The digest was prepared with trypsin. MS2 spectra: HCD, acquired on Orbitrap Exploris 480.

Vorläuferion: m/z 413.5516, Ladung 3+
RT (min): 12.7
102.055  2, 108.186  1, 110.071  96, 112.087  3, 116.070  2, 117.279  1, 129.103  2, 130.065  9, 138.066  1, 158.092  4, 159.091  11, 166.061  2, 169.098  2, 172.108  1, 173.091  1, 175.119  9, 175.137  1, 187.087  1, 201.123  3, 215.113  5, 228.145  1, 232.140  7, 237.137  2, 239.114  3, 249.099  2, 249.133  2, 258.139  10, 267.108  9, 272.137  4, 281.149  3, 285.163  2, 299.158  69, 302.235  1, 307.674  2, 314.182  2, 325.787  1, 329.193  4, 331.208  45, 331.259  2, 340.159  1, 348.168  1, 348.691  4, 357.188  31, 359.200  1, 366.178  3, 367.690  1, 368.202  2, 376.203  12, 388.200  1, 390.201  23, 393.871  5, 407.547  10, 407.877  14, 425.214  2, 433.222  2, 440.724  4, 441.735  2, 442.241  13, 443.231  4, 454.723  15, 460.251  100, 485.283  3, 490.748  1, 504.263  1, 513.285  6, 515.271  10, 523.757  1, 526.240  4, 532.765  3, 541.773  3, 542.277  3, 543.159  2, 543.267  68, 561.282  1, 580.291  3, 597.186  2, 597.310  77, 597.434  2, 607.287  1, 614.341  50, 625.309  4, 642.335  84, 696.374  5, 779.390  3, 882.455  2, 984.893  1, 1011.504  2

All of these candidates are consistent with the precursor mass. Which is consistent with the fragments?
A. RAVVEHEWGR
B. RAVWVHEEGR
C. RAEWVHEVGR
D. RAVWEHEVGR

Candidate C. Looking at matched b and y ions, we get 7 for A, 8 for B, 22 for C and 16 for D.

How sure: 0.99
Ions assigned: 460.25 is y4, 110.07 is imm. H, 642.34 is b5, 597.31 is y5, 299.16 is y5²⁺, 543.27 is b4, 614.34 is a5, 331.21 is y3, 357.19 is b3, 390.20 is b6²⁺, 454.72 is b7²⁺, 407.88 is prec-NH3³⁺, 442.24 is y4-H2O, 159.09 is imm. W, 515.27 is a4, 407.55 is prec-H2O³⁺, 267.11 is internal HE, 175.12 is y1, 232.14 is y2, 696.37 is y6, 215.11 is y2-NH3, 272.14 is b4²⁺, 526.24 is b4-NH3, 348.69 is y6²⁺, 158.09 is y1-NH3, 329.19 is a3, 625.31 is b5-NH3, 443.23 is y4-NH3, 542.28 is y9²⁺ M+1, 779.39 is b6, 541.77 is y9²⁺, 112.09 is imm. R-NH3, 239.11 is internal HE-CO, 532.77 is b9²⁺, 366.18 is internal VHE, 102.06 is imm. E, 249.10 is internal HE-H2O, 433.22 is y7-NH3²⁺, 441.74 is y7²⁺, 882.46 is y7, 1011.50 is y8, 237.14 is internal VH, 314.18 is y3-NH3, 228.15 is b2, 523.76 is b9-H2O²⁺, 504.26 is b8²⁺, 340.16 is b3-NH3, 348.17 is internal VHE-H2O